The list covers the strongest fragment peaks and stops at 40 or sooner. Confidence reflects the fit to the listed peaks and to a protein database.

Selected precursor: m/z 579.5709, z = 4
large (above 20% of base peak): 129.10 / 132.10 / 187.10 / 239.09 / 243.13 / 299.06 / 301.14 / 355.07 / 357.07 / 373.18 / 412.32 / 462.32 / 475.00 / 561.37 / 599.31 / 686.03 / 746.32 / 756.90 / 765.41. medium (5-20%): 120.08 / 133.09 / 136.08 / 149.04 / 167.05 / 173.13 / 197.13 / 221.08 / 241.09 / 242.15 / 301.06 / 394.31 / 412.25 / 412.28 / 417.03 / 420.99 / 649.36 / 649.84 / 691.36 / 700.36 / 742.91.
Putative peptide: VVRDRDLEVDTTLKSLSQQI
Match confidence: 0.90
Other contenders: -
Modified residues: none; Molecular formula: C98H171N29O35; Precursor error: +2.3 ppm; Share of listed intensity explained: 22%; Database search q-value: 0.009; Protein match: Collagen alpha-1(I) chain (COL1A1, P02452); Position in protein: 1223-1242; Species: Homo sapiens; Measured neutral mass: 2314.254 Da; Residues the ladder does not order: V1-D10, K14-Q18
Fragment annotation:
m/z 756.90: b13 2+
m/z 599.31: b10 2+
m/z 132.10: y1
m/z 243.13: y2-NH3
m/z 686.03: b18 3+
m/z 700.36: b12 2+
m/z 691.36: b12-H2O 2+
m/z 649.84: b11 2+
m/z 242.15: y2-H2O

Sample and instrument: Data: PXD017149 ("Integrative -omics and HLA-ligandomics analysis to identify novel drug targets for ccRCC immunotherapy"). Sample from Homo sapiens. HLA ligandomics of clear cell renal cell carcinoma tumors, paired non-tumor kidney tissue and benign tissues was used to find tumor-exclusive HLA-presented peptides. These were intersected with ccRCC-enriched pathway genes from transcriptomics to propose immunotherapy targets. Conditions of this sample: material: tumor tissue; clinical group: clear cell renal cell carcinoma; extract: HLA class II peptides (Tü39 and L243 immunoprecipitation). The peptides were analyzed without enzymatic digestion. Instrument used: LTQ Orbitrap. Fragmentation used: HCD.